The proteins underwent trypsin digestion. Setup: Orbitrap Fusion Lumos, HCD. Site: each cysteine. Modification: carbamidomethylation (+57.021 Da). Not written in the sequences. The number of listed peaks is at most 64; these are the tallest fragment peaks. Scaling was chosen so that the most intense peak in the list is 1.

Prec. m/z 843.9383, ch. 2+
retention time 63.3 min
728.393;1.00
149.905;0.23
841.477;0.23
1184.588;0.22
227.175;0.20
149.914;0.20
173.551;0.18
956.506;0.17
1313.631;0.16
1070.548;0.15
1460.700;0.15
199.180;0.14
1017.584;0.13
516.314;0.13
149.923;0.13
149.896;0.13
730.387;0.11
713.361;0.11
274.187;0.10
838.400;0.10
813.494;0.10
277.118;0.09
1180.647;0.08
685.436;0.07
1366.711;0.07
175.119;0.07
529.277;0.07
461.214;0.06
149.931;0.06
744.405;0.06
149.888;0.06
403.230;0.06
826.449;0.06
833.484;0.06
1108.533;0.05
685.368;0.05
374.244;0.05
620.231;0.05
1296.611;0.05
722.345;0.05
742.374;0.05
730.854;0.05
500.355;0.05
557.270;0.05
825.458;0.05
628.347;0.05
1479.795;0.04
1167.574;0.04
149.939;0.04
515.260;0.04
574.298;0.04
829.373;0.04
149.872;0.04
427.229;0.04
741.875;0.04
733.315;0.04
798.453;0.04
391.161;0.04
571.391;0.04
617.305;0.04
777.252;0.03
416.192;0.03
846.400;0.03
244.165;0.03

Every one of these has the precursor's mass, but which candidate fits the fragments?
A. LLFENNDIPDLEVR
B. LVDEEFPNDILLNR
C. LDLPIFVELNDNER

Answer: A
b and y ions matched in the spectrum: 15 for A, 1 for B and 1 for C.

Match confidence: 0.99
Annotation: 728.393 -> y6, 841.477 -> y7, 1184.588 -> y10, 227.175 -> b2, 956.506 -> y8, 1313.631 -> y11, 1070.548 -> y9, 1460.700 -> y12, 199.180 -> a2, 516.314 -> y4, 713.361 -> b6-H2O, 274.187 -> y2, 277.118 -> int FE, 175.119 -> y1, 403.230 -> y3, 374.244 -> b3, 1296.611 -> y11-NH3, 722.345 -> y12-NH3++, 730.854 -> y12++, 1167.574 -> y10-NH3, 829.373 -> b7-NH3, 391.161 -> int FEN, 846.400 -> b7